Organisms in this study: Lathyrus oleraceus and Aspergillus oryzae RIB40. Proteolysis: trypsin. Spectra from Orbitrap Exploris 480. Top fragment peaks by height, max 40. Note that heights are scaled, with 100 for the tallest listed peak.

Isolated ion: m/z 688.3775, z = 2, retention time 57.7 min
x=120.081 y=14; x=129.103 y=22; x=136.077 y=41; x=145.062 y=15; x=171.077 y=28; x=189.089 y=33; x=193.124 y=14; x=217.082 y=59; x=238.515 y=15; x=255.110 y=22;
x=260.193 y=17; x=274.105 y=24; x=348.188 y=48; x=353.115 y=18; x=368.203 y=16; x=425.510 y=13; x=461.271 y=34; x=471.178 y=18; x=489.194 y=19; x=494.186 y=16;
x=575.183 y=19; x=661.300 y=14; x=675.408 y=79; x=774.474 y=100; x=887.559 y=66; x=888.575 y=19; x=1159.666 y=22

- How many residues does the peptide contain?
  It has 13 residues.

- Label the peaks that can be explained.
  y3 = 348.188, y4 = 461.271, y6 = 675.408, y7 = 774.474, y8 = 887.559, y11 = 1159.666, b2 = 217.082, b3 = 274.105, b5 = 489.194, y1-H2O = 129.103, b5-H2O = 471.178, a2 = 189.089, internal-GS = 145.062

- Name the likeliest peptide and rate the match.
  * TDGSQIVTILSNK (confidence 99%)

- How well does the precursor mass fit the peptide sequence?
  +3.6 ppm, based on a calculated m/z of 688.3750.

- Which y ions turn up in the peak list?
  y3, y4, y6, y7, y8 and y11.

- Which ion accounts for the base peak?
  Peak m/z 774.474 -> y7: the last 7 residues (VTILSNK), charge 1+.

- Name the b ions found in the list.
  b2, b3 and b5.